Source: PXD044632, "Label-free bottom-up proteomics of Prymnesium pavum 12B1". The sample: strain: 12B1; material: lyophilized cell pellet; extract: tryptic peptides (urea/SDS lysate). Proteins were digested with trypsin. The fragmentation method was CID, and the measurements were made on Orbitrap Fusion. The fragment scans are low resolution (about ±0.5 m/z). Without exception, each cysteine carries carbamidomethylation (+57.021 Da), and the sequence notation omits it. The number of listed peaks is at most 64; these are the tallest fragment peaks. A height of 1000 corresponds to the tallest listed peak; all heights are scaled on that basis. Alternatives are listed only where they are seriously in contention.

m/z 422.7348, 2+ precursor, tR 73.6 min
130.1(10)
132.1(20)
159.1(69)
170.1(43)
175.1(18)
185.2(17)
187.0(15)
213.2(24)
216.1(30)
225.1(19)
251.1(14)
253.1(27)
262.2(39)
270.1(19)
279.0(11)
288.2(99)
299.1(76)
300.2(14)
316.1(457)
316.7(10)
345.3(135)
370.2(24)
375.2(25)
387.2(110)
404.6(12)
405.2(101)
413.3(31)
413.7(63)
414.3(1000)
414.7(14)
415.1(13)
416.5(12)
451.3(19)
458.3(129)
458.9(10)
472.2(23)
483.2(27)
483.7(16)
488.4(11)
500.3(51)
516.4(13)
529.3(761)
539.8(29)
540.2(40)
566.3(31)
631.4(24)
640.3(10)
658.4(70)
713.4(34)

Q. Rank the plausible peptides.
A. WEALGLR - 0.99

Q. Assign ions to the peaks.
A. 529.3 y(5)+, 316.1 b(2)+, 345.3 y(3)+, 458.3 y(4)+, 387.2 b(3)+, 288.2 y(2)+ or a(2)+, 658.4 y(6)+, 413.7 precursor-H2O++, 500.3 b(4)+, 370.2 b(3)-NH3+

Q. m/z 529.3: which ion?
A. Ion: y(5)+. m/z: 529.3. Corresponds to the last 5 residues (ALGLR), charge 1+.

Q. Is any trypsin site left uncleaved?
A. None present.

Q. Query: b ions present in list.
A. b2, b3 and b4.